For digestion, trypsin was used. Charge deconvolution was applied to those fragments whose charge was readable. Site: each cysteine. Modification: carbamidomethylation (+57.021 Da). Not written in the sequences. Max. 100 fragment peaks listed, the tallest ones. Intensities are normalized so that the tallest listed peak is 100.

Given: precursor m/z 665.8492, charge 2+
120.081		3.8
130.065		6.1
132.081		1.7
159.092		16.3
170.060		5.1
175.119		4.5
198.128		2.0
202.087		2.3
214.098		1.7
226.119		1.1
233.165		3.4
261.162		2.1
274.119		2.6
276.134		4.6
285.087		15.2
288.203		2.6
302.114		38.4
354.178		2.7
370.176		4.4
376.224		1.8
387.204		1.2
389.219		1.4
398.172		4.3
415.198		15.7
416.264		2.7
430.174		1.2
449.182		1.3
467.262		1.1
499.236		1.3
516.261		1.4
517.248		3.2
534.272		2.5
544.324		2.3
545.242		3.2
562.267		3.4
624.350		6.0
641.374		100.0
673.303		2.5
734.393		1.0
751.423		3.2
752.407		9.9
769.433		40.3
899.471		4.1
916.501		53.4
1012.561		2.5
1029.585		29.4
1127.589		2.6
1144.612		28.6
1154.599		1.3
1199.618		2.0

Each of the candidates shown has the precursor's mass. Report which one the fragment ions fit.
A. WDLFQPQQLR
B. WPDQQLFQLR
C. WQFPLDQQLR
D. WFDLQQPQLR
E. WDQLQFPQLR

(A)
Count of matched b and y ions: 12 for A, 4 for B, 5 for C, 8 for D and 7 for E.

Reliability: confident
Peak labels: y1 = 175.119; y2 = 288.203; y3 = 416.264; y4 = 544.324; y5 = 641.374; y6 = 769.433; y7 = 916.501; y8 = 1029.585; y9 = 1144.612; b2 = 302.114; b3 = 415.198; b4 = 562.267; y5-NH3 = 624.350; y6-NH3 = 752.407; y7-NH3 = 899.471; y8-NH3 = 1012.561; y9-NH3 = 1127.589; b5-NH3 = 673.303; a2 = 274.119; a3 = 387.204; a4 = 534.272; int(QP) = 226.119; int(LF-CO) = 233.165; int(LF) = 261.162; int(FQ) = 276.134; int(QPQ) = 354.178; int(LFQ) = 389.219; int(PQQL) = 467.262; immonium F = 120.081; immonium W = 159.092